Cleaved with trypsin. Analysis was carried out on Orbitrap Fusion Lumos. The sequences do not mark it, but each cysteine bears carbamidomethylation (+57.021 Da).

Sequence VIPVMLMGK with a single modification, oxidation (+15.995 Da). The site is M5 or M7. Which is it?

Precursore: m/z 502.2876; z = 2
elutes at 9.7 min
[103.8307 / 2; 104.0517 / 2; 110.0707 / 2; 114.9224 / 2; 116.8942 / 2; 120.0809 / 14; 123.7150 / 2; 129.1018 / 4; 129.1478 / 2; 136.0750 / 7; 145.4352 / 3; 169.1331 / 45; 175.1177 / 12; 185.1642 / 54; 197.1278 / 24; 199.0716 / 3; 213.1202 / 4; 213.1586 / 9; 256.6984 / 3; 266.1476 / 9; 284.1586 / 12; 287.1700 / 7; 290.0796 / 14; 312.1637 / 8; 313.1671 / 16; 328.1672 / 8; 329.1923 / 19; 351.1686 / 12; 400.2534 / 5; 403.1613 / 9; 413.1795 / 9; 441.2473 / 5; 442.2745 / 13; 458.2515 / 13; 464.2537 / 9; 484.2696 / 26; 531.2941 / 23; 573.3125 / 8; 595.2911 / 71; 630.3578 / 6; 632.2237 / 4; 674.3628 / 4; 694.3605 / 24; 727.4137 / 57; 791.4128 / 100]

VIPVMLM(ox)GK, modified at M7. The assignment to M7 agrees with y(3)+ at 351.1686 and y(4)+ at 464.2537, while the assignment to M5 does not.

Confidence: 99%
Identified fragments:
791.4128 y(7)+
595.2911 y(5)+
727.4137 y(7)-CH4SO+
185.1642 a(2)+
169.1331 PV-CO internal
694.3605 y(6)+
197.1278 PV internal
531.2941 y(5)-CH4SO+
351.1686 y(3)+
213.1586 b(2)+
464.2537 y(4)+
328.1672 PVM internal
287.1700 y(3)-CH4SO+
630.3578 y(6)-CH4SO+
400.2534 y(4)-CH4SO+
129.1018 y(1)-H2O+
104.0517 imm. M